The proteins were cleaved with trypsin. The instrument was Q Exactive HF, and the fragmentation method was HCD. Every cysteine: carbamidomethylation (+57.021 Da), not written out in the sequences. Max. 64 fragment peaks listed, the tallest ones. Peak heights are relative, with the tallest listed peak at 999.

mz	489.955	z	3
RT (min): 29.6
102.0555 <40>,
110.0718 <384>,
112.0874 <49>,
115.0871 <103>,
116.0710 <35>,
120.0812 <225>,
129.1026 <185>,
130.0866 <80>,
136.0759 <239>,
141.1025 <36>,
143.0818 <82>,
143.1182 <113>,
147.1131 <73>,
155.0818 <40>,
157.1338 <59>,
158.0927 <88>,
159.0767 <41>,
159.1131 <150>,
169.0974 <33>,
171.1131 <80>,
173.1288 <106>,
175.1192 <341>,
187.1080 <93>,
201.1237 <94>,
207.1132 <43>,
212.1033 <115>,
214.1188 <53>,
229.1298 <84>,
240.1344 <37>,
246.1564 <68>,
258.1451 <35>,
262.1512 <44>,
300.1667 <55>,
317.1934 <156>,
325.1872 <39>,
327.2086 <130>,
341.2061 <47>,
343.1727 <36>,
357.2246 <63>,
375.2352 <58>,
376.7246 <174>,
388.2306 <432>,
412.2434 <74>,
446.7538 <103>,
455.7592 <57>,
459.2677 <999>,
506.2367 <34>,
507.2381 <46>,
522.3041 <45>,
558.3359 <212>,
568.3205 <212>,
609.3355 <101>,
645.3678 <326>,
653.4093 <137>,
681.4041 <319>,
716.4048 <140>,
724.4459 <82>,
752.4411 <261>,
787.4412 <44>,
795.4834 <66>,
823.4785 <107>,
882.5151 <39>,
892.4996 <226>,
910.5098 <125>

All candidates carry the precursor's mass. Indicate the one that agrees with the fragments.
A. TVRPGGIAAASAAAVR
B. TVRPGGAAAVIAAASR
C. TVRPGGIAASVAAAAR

Answer: C
In terms of matched b and y ions, the counts are 13 for A, 5 for B and 20 for C.

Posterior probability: 99%
What each peak is: {"y1 +R": 175.1192, "y2 +A": 246.1564, "y3 +A": 317.1934, "y4 +A": 388.2306, "y5 +A": 459.2677, "y6 +V": 558.3359, "y7 +S": 645.3678, "y8 +A": 716.4048, "y9 +A": 787.4412, "b2 +TV": 201.1237, "b3 +R": 357.2246, "b6 +PGG": 568.3205, "b7 +I": 681.4041, "b7++": 341.2061, "b8 +A": 752.4411, "b8++": 376.7246, "b9 +A": 823.4785, "b9++": 412.2434, "b10 +S": 910.5098, "b10++": 455.7592, "y1-NH3": 158.0927, "y2-NH3": 229.1298, "y3-NH3": 300.1667, "y10-H2O": 882.5151, "b10-H2O": 892.4996, "b10-H2O++": 446.7538, "a2": 173.1288, "a7": 653.4093, "a8": 724.4459, "a9": 795.4834, "internal-AA-CO": 115.0871, "internal-AA": 143.0818, "internal-GI-CO": 143.1182, "internal-PG": 155.0818, "internal-AS": 159.0767, "internal-SV-CO": 159.1131, "internal-SV-H2O": 169.0974, "internal-GI": 171.1131, "internal-SV": 187.1080, "internal-PGG": 212.1033, "internal-AAA": 214.1188, "internal-ASV-H2O": 240.1344, "internal-ASV": 258.1451, "internal-PGGI": 325.1872, "imm R-NH3": 112.0874}